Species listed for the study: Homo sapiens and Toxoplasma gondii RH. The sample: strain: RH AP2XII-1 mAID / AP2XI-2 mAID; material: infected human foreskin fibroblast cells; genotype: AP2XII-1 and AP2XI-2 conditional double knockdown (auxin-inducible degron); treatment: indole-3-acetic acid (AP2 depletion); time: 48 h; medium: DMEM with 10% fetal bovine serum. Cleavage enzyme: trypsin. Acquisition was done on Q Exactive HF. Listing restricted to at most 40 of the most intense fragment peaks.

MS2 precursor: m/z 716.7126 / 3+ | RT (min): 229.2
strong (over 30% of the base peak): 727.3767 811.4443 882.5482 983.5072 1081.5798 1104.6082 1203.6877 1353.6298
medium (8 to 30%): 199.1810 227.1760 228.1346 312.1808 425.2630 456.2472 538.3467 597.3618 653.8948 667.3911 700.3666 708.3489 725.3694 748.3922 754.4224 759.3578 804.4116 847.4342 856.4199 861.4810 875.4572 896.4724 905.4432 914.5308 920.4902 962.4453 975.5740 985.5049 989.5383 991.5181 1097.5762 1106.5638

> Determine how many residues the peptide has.
Residue count: 18.

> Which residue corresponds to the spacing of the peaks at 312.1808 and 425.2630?
With a residue mass of 113.0841, leucine or isoleucine (L/I) matches the gap of 113.0822.

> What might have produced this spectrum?
IILPTEKPFFC[+47.9847]GSELLHR [0.90]

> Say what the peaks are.
ion	m/z
a2	199.1810
b2	227.1760
y2	312.1808
y3	425.2630
PTEK internal	456.2472
y4	538.3467
PTEKPF internal	700.3666
y6	754.4224
y7	811.4443
y8	962.4453
y11	1353.6298

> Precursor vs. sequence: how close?
The calculated value is m/z 716.7101, and the resulting error is +3.5 ppm.

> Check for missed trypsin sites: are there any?
No.

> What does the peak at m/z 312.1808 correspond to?
m/z: 312.1808 | Ion: y2 | Description: the last 2 residues (HR), charge 1+